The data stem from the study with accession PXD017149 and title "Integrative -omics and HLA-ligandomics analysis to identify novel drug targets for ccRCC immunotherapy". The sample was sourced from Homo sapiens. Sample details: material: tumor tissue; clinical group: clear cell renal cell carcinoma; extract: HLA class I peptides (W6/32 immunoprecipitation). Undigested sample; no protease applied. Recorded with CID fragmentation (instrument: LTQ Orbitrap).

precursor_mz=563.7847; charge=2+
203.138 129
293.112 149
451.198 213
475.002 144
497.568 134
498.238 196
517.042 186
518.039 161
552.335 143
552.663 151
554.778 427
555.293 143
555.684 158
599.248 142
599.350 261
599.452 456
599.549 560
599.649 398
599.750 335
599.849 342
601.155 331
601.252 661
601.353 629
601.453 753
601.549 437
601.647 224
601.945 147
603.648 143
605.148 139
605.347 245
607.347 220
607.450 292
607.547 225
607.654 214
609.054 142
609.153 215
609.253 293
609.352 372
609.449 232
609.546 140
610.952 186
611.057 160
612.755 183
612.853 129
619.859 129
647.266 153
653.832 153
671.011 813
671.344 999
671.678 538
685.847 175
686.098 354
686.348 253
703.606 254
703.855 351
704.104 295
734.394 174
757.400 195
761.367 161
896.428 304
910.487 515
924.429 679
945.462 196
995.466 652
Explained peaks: 203.138: y2+ +AL; 910.487: y8+; 761.367: b7+; 924.429: b8+ +Y; 995.466: b9+ +A; 498.238: b9++; 554.778: precursor-H2O++
Proposed peptide: SEDTSKLYAL [90%]
Calculated mass: 1125.5554 Da; From protein: Zinc finger protein 277 (ZNF277, Q9NRM2); Protein's organism: Homo sapiens